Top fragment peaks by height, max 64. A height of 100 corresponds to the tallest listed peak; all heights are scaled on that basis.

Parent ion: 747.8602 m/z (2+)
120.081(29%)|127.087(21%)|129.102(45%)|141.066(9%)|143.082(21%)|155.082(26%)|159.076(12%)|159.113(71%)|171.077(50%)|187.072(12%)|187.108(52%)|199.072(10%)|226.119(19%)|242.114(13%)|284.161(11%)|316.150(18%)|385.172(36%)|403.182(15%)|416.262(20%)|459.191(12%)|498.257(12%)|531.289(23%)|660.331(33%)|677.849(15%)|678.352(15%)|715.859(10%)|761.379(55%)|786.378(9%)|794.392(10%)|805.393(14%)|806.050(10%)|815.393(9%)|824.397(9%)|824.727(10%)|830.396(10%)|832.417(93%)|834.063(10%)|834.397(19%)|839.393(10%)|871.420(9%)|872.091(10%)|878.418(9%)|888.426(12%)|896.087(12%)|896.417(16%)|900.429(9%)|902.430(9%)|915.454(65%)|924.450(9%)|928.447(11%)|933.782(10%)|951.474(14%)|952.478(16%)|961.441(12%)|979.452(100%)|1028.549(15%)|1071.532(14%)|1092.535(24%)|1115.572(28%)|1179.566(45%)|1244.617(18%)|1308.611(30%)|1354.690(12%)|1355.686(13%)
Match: SVESIM(ox)ATEDRQL, very high, 99%
PTMs: oxidation on M6
Formula: C60H103N17O25S
Theoretical neutral mass: 1493.7032 Da
Bond coverage: 9 of 12
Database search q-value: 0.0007
From protein: Carbamoyl-phosphate synthase [ammonia], mitochondrial (CPS1, P31327)
Protein's organism: Homo sapiens
Observed mass: 1493.706 Da
Annotation:
ion	m/z
a2	159.113
b2	187.108
b3	316.150
b4-H2O	385.172
b4	403.182
y3	416.262
b5-H2O	498.257
y4	531.289
y5	660.331
precursor-CH4SO 2+	715.859
y6	761.379
y7-NH3	815.393
y7	832.417
b9-CH4SO	900.429
y8-CH4SO	915.454
y8-H2O	961.441
y8	979.452
y9	1092.535
y10-CH4SO	1115.572
y10	1179.566
y11-CH4SO	1244.617
y11	1308.611

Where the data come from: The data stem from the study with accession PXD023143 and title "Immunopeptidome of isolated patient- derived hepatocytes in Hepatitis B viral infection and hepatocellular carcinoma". organism=Homo sapiens. Digestion protocol: none (no protease). Instrument: Orbitrap Fusion Lumos, HCD.